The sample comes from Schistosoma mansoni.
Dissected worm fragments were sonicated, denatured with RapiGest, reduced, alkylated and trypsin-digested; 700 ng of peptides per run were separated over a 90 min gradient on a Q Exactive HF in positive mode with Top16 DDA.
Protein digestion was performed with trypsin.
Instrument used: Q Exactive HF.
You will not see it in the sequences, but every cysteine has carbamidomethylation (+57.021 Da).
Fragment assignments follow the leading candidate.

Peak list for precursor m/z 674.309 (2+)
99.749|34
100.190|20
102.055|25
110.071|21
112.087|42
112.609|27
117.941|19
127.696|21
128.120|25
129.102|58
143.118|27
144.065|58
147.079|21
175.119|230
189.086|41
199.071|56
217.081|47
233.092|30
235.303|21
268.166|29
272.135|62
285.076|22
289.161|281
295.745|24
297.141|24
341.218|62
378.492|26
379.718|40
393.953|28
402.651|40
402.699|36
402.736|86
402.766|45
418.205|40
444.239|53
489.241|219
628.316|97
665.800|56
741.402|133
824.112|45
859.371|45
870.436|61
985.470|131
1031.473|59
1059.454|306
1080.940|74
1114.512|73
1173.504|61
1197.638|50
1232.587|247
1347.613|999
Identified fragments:
m/z 175.119: y1
m/z 289.161: y2
m/z 418.205: y3
m/z 489.241: y4
m/z 379.718: y6++
m/z 444.239: y7++
m/z 1232.587: y10
m/z 217.081: b2
m/z 859.371: b7
m/z 1059.454: b9
m/z 1173.504: b10
m/z 272.135: y2-NH3
m/z 628.316: y5-NH3
m/z 741.402: y6-NH3
m/z 870.436: y7-NH3
m/z 985.470: y8-NH3
m/z 1114.512: y9-NH3
m/z 199.071: b2-H2O
m/z 189.086: a2
m/z 665.800: p-NH3++
m/z 1347.613: p
m/z 102.055: imm. E
m/z 112.087: imm. R-NH3
Peptide call: DTEDELRAENR (confidence 99%)
Mods: none; Formula: C52H86N18O24; Matched intensity: 76%; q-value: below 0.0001; Precursor neutral mass: 1346.603 Da; Order not shown by the fragments: E3-D4, L6-R7